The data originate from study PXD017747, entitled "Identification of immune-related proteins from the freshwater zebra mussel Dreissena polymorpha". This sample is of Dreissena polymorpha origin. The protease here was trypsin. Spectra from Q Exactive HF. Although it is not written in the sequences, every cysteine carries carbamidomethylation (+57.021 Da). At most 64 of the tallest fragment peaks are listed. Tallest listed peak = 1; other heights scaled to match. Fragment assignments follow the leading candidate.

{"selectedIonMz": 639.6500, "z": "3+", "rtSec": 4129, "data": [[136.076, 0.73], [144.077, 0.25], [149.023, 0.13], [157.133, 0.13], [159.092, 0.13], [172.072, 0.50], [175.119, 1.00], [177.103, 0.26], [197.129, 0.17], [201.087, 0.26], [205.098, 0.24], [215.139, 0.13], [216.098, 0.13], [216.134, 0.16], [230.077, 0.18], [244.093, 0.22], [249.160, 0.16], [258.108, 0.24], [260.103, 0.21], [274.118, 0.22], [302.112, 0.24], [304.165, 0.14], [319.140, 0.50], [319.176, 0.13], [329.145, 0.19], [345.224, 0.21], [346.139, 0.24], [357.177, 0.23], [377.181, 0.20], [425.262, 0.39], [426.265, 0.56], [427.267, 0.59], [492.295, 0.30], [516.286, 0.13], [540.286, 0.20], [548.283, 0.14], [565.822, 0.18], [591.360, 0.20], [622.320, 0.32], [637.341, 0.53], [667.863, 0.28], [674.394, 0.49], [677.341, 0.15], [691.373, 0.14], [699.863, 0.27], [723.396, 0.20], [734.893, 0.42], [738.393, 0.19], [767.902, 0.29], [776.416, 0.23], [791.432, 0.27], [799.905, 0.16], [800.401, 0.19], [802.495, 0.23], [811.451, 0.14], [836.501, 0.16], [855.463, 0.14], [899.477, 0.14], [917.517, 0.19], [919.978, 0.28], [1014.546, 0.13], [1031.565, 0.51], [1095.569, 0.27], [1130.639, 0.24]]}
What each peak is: y1 +R at 175.12 | y3 +GL at 345.22 | y4 +F at 492.30 | y5 +V at 591.36 | y6 +M[+15.9949] at 738.39 | y9 +NDK at 1095.57 | y9 2+ at 548.28 | y12 2+ +GFV at 699.86 | y14 2+ +AE at 799.91 | b2 +NG at 172.07 | b3 +F at 319.14 | y6-CH4SO at 674.39 | y7-CH4SO at 802.50 | y8-CH4SO at 917.52 | y9-CH4SO at 1031.57 | y9-CH4SO 2+ at 516.29 | y10-CH4SO at 1130.64 | y12-CH4SO 2+ at 667.86 | y14-CH4SO 2+ at 767.90 | b3-NH3 at 302.11 | a2 at 144.08 | AEG internal at 258.11 | GFV internal at 304.17 | VND internal at 329.15 | y14 2+ M+1 at 800.40
Peptide matches:
* NGFAEGFVNDKM[+15.9949]VFGLR - very high, 99%
Modifications: oxidation on M12
Theoretical neutral mass: 1915.9251 Da
Share of listed intensity explained: 44%
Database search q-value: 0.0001
Observed mass: 1915.928 Da
Order not fixed by the main ion series: N1-G2, A4-E5, G6-V8, N9-K11, G15-L16